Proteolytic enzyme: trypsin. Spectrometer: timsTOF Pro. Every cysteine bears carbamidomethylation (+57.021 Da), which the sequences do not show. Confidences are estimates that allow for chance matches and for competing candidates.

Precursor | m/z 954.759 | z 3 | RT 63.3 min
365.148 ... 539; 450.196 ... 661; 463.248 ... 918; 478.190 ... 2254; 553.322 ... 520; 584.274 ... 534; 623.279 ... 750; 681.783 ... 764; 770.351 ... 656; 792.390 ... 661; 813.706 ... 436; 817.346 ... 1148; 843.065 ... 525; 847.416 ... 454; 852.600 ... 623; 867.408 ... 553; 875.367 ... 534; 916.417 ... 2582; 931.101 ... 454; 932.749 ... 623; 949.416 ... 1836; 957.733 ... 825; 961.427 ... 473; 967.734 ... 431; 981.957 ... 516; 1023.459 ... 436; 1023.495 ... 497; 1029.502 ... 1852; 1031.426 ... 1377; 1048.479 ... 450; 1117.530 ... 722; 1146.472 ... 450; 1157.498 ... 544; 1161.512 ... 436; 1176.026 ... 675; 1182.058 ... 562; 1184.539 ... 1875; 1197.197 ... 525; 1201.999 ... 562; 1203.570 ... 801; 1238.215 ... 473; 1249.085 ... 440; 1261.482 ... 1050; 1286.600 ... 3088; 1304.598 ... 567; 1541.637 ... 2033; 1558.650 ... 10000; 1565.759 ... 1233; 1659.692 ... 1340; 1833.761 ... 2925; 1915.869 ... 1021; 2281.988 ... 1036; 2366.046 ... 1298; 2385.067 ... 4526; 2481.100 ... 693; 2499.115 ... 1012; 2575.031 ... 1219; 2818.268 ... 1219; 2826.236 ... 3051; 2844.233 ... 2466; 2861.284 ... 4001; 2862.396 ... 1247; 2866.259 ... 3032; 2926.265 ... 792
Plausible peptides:
  AEYNPGGQVLSSTPTVDDNM[Oxidation]FCTGASK [secure, 99%]
Theoretical neutral mass: 2861.2484 Da
Bond coverage: 12 of 26
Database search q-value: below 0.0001
Neutral mass: 2861.255 Da
Residues the ladder does not order: A1-Y3, P5-Q8, P14-V16, N19-M20, T23-K27
Fragment annotation: y5+ at 463.248 | y6+ at 623.279 | y7+ at 770.351 | y9+ at 1031.426 | y11+ at 1261.482 | y14+ at 1558.650 | y15+ at 1659.692 | y17+ at 1833.761 | y19++ at 1023.459 | y23+ at 2385.067 | y24+ at 2499.115 | b4+ at 478.190 | b8+ at 817.346 | b9+ at 916.417 | b10+ at 1029.502 | b12+ at 1203.570 | b13+ at 1304.598 | y8-H2O++ at 450.196 | y14-NH3+ at 1541.637 | y23-NH3++ at 1184.539 | y24-H2O+ at 2481.100 | b13-H2O+ at 1286.600